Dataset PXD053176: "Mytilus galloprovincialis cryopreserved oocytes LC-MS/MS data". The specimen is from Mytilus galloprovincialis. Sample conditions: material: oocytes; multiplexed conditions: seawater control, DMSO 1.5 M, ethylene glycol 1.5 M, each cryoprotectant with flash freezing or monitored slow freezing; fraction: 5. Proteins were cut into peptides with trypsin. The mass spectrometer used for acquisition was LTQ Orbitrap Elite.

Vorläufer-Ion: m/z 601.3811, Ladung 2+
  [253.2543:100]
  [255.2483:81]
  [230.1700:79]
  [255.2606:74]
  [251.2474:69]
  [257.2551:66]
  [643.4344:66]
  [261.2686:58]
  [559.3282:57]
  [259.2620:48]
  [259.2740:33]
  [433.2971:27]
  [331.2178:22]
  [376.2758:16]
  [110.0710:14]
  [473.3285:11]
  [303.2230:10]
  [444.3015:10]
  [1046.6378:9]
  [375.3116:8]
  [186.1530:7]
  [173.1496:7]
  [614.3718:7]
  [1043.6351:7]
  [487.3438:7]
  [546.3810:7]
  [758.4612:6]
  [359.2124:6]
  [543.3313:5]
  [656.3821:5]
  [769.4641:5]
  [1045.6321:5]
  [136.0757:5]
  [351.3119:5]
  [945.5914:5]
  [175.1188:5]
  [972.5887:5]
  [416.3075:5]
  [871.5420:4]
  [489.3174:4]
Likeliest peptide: (tmt)-TLDPIGK(tmt) (confident, 99%)
Modifications: a TMT 6/10/11-plex tag on the N-terminus and a TMT 6/10/11-plex tag on K7; Molecular formula: C49[13C]8H98N10[15N]2O15; Intensity explained: 33%; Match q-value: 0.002; Protein's organism: Mytilus galloprovincialis; Order not shown by the fragments: none
Peak assignments: y1+ +K(tmt) at 376.2758, y2+ +G at 433.2971, y3+ +I at 546.3810, y4+ +P at 643.4344, y5+ +D at 758.4612, y6+ +L at 871.5420, b1+ +(tmt)-T at 331.2178, b2+ +L at 444.3015, b3+ +D at 559.3282, b4+ +P at 656.3821, b5+ +I at 769.4641, a1+ at 303.2230, a2+ at 416.3075, cleaved tag at 230.1700